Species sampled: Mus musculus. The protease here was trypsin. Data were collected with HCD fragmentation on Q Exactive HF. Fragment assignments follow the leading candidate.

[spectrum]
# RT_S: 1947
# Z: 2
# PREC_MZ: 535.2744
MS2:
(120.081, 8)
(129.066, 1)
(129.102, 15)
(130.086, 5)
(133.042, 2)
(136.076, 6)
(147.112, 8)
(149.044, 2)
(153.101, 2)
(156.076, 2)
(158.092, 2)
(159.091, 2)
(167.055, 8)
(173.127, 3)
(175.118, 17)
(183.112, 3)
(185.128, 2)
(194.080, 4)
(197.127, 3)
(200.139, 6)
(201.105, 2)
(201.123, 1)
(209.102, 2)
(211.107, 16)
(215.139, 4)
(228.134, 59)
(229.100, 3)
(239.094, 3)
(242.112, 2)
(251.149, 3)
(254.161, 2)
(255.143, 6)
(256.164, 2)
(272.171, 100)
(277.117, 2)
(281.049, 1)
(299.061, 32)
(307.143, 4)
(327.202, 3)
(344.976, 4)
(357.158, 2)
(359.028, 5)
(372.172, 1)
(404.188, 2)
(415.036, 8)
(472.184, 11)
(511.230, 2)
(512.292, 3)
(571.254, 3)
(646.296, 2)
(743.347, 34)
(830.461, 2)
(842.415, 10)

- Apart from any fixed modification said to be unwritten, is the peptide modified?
  Modifications to report: none.

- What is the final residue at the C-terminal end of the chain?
  R = arginine.

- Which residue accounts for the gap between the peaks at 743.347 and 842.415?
  Gap: 99.068 | Match: valine (V) | Residue mass: 99.068

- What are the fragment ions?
  175.118 y1; 272.171 y2; 646.296 y5; 743.347 y6; 842.415 y7; 228.134 b2; 327.202 b3; 158.092 y1-NH3; 254.161 y2-H2O; 255.143 y2-NH3; 211.107 b2-NH3; 200.139 a2; 197.127 VP internal; 201.105 PM-CO internal; 229.100 PM internal; 357.158 PMQ internal; 472.184 PMQD internal

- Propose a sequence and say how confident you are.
  1. VQVPMQDPR (near certain, 99%)

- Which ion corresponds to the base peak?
  m/z 272.171 is identified as y2, representing the last 2 residues (PR), charge 1+.

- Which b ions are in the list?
  b2 and b3.

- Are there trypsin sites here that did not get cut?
  Missed cleavages: none.